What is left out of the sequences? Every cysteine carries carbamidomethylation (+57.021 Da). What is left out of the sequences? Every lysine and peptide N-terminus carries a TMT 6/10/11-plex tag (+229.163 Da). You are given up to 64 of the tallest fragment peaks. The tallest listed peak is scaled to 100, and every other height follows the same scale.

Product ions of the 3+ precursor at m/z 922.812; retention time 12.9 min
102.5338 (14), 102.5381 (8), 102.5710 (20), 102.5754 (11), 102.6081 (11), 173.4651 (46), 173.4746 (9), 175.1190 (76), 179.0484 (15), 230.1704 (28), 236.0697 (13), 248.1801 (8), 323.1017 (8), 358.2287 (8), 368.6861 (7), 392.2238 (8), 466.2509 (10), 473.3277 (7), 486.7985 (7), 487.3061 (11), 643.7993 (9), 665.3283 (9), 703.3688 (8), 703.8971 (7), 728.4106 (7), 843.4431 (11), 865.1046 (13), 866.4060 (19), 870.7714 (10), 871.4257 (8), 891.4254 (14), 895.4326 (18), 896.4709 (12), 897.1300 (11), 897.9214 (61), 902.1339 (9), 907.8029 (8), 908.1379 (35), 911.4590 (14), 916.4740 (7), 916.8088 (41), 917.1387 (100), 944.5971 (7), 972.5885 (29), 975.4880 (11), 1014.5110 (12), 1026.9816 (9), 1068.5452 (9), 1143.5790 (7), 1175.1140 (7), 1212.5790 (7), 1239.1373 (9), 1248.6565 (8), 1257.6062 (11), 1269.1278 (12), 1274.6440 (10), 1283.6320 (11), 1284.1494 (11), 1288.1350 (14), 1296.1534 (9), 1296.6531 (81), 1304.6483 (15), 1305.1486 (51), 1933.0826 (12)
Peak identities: no assignments
Likeliest peptide: unidentified
Precursor neutral mass: 2765.414 Da

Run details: Source organism: Thermochaetoides thermophila. Sample details: strain: CGMCC 3.17990; material: mycelium; medium: CCM medium; time: 3 days growth; temperature: 30, 50 and 55 °C mixed in one TMT set; fraction: 1. The proteins underwent trypsin digestion. Instrument: Q Exactive Plus; fragmentation: HCD.